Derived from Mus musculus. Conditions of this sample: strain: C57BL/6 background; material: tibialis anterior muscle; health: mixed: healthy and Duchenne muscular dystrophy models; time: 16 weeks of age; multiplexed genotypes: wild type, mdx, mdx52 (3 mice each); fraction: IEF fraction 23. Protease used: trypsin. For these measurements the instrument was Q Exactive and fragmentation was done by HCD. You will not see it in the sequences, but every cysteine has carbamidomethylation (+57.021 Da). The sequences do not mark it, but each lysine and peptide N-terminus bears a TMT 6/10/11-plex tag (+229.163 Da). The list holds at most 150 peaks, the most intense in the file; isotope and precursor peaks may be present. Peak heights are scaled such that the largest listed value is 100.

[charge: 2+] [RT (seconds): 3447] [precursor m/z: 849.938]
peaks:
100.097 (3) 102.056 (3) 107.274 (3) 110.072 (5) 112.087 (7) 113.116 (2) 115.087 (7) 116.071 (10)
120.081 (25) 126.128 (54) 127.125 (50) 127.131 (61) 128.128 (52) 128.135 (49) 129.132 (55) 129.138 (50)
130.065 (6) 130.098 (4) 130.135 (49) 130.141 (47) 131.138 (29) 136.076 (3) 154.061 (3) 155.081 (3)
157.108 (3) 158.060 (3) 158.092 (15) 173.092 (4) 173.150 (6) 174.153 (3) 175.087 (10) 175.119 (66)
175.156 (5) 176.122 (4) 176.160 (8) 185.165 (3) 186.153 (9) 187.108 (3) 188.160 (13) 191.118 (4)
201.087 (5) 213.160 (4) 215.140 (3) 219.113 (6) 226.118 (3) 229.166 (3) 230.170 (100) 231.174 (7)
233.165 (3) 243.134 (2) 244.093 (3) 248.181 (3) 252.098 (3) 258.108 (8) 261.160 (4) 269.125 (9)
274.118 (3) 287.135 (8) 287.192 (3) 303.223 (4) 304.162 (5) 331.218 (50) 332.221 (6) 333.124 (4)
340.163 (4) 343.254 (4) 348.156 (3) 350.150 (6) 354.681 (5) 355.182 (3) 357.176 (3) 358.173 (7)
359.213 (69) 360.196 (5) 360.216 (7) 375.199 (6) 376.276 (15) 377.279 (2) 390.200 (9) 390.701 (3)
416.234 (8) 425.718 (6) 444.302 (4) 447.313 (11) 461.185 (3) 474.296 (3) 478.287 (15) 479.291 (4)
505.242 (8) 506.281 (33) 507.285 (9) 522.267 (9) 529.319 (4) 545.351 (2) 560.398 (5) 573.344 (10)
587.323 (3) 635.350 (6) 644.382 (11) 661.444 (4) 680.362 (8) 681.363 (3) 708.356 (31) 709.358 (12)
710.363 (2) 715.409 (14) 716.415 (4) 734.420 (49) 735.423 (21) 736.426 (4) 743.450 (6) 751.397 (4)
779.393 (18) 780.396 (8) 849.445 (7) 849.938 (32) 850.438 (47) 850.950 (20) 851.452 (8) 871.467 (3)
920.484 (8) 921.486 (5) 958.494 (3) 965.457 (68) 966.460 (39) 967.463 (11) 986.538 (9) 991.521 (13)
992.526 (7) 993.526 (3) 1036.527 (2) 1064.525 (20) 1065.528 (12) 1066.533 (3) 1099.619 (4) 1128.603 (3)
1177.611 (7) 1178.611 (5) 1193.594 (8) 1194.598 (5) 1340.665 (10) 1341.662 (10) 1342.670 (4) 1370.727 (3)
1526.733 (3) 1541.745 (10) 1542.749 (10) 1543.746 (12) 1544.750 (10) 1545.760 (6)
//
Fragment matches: {"230.170": "whole tag", "359.213": "b1", "965.457": "b6", "175.119": "y1", "127.131": "reporter ion", "129.132": "reporter ion", "126.128": "reporter ion", "128.128": "reporter ion", "331.218": "a1", "129.138": "reporter ion", "127.125": "reporter ion", "130.135": "reporter ion", "734.420": "y6", "128.135": "reporter ion", "130.141": "reporter ion", "850.438": "prec++ M+1", "966.460": "b6 M+1", "506.281": "b2", "849.938": "prec++", "708.356": "b3", "131.138": "reporter ion", "120.081": "imm F", "735.423": "y6 M+1", "1064.525": "b7", "779.393": "b4", "478.287": "a2", "158.092": "y1-NH3", "991.521": "y9", "1065.528": "b7 M+1", "709.358": "b3 M+1", "967.463": "b6 M+2", "1341.662": "y11 M+1", "1340.665": "y11", "507.285": "b2 M+1", "522.267": "y4", "920.484": "y8", "505.242": "y4-NH3", "1193.594": "y10", "680.362": "a3", "287.135": "y2-NH3", "258.108": "internal AAD", "780.396": "b4 M+1", "360.216": "b1 M+1", "358.173": "y3-NH3", "112.087": "imm R-NH3", "992.526": "y9 M+1", "231.174": "whole tag M+1", "1177.611": "b8", "219.113": "internal FA", "332.221": "a1 M+1", "375.199": "y3", "635.350": "y5", "350.150": "internal FW[Oxidation]", "1194.598": "y10 M+1", "921.486": "y8 M+1", "304.162": "y2", "1178.611": "b8 M+1", "201.087": "internal AE", "1342.670": "y11 M+2", "751.397": "a4", "213.160": "internal VI", "479.291": "a2 M+1", "261.160": "internal IF", "191.118": "internal FA-CO", "736.426": "y6 M+2", "176.122": "y1 M+1", "173.092": "internal AE-CO", "233.165": "internal IF-CO", "348.156": "internal FAE", "185.165": "internal VI-CO", "157.108": "y1-H2O", "1066.533": "b7 M+2", "274.118": "internal W[Oxidation]A", "357.176": "internal AADV", "681.363": "a3 M+1", "102.056": "imm E", "993.526": "y9 M+2", "1036.527": "a7", "710.363": "b3 M+2"}
Likeliest peptide: EFW[Oxidation]AADVIFAER
Posterior probability: 90%
Molecular formula: C77[13C]4H116N17[15N]O22; Share of listed intensity explained: 79%; Cleavages seen: 10 of 11; Organism: Mus musculus; Precursor neutral mass: 1697.861 Da